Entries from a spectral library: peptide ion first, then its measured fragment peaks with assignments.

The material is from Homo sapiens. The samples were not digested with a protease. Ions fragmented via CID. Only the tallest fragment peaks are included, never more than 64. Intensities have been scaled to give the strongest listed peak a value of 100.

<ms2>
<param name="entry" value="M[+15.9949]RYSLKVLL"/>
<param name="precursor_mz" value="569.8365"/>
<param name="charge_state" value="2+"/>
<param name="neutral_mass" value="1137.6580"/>
<mzs>213.157 245.184 267.180 315.203 323.908 341.255 352.129 398.214 406.740 415.745 428.241 433.748 438.742 445.753 447.747 454.337 454.755 462.756 472.293 479.370 483.746 484.280 485.289 486.775 490.292 491.825 494.785 495.289 504.290 506.094 509.838 512.287 513.295 519.274 521.266 524.104 526.274 526.770 527.283 527.836 536.293 537.838 540.970 545.301 546.826 551.277 552.097 552.303 553.965 559.814 560.317 560.757 560.834 561.288 561.798 562.979 603.321 667.323 684.353 710.365 731.417 742.090 795.420 894.490</mzs>
<intensities>6 9 6 7 11 12 7 8 6 6 5 10 49 16 79 6 22 6 13 17 9 8 7 6 63 43 7 41 100 20 17 5 15 6 6 26 19 32 38 9 20 84 5 7 11 7 8 6 5 16 45 6 22 21 9 10 5 36 15 7 9 5 37 24</intensities>
<assignment>"" "y2" "" "" "" "internal LKV" "" "b6++" "" "" "" "" "b7-H2O++" "" "b7++" "y4-H2O" "" "" "" "" "" "" "" "" "" "" "" "b8-H2O++" "b8++" "" "" "" "" "" "" "" "" "" "" "" "" "p-CH4SO++" "" "" "" "" "" "" "" "" "" "" "p-H2O++" "" "" "" "" "b5" "" "" "b6-CH4SO" "" "b6" "b7"</assignment>
</ms2>
Confidence: fairly confident, 95%

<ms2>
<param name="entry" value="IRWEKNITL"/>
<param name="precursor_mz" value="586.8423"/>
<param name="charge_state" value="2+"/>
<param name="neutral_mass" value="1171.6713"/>
<mzs>205.093 233.147 253.166 292.128 325.697 338.705 351.714 372.230 381.234 385.237 394.241 407.248 411.706 414.227 428.260 430.813 436.767 441.721 448.258 449.777 456.774 458.780 462.251 464.750 470.771 471.241 476.240 485.243 491.272 491.784 492.302 494.246 498.787 499.291 501.308 503.781 507.299 512.293 512.789 521.294 530.302 533.800 534.829 543.836 544.773 564.283 576.320 576.814 577.358 578.267 579.997 687.390 713.413 717.361 735.377 786.457 827.454 831.492 882.447 898.529 916.547 940.536 969.481 1064.488</mzs>
<intensities>4 4 6 8 7 5 3 6 9 11 28 5 3 4 4 4 11 5 4 13 13 5 5 4 16 12 15 10 7 8 28 5 4 5 22 6 26 10 10 16 13 21 43 45 4 4 4 4 100 14 3 4 10 3 8 4 7 4 12 4 5 15 7 8</intensities>
<assignment>"" "y2" "b2-NH3" "" "" "" "" "" "" "" "" "" "" "b6++" "" "" "" "" "" "" "" "" "b7-NH3++" "" "b7++" "" "" "" "" "" "" "" "" "" "" "" "" "b8-H2O++" "b8-NH3++" "b8++" "y8++" "" "" "" "" "" "" "" "" "" "" "" "b5" "" "" "" "b6" "" "" "" "" "b7" "" ""</assignment>
</ms2>
Confidence: fairly confident, 95%